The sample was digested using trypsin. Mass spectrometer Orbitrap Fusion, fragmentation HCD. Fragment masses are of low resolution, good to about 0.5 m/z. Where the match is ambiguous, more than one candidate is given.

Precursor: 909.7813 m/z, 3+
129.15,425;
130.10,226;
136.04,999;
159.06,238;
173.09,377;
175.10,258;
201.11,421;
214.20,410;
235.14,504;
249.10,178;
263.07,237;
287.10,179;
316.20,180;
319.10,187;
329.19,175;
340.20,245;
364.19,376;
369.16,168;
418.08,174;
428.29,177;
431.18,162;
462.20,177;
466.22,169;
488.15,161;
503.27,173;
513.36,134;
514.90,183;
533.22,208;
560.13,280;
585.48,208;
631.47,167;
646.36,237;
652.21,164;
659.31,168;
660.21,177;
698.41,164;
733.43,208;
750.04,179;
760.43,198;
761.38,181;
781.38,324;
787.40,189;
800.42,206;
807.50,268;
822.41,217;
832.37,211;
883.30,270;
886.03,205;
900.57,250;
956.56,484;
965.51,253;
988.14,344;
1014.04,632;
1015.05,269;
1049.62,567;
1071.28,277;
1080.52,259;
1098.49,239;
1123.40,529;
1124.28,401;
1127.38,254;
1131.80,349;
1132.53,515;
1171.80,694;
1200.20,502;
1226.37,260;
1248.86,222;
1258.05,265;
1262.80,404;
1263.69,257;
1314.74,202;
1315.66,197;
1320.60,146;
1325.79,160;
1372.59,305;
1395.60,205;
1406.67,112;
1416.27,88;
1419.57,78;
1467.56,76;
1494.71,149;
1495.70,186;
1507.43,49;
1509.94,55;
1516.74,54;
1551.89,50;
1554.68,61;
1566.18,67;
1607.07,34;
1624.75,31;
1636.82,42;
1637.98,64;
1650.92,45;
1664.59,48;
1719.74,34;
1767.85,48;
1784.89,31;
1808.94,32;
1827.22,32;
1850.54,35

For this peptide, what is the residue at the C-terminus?
Lysine (K).

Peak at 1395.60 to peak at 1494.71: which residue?
Subtraction gives 99.11, which matches the residue mass of valine (V) (99.07).

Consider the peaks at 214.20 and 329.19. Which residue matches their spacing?
The spacing comes out at 114.99. That corresponds to aspartate (D), residue mass 115.03.

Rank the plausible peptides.
1. VNDGPFADFNGVVEEVDYEKSRLK | 99%

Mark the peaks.
129.15 y1-H2O | 136.04 Imm-Y | 214.20 b2 | 329.19 b3 | 369.16 b4-NH3 | 462.20 y7++ | 466.22 b5-NH3 | 503.27 y4 | 631.47 y5 | 698.41 y11++ | 760.43 y6 | 781.38 y20+++ | 800.42 y21+++ | 883.30 y15++ | 956.56 y16++ | 1014.04 y17++ | 1049.62 y18++ | 1123.40 y19++ | 1171.80 y20++ | 1200.20 y21++ | 1258.05 y22++ | 1314.74 y23++ | 1395.60 y11 | 1494.71 y12 | 1650.92 y14

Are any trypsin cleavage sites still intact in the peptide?
The count is 2, after K20 and R22.

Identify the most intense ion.
That's Imm-Y at m/z 136.04, in other words the immonium ion of tyrosine.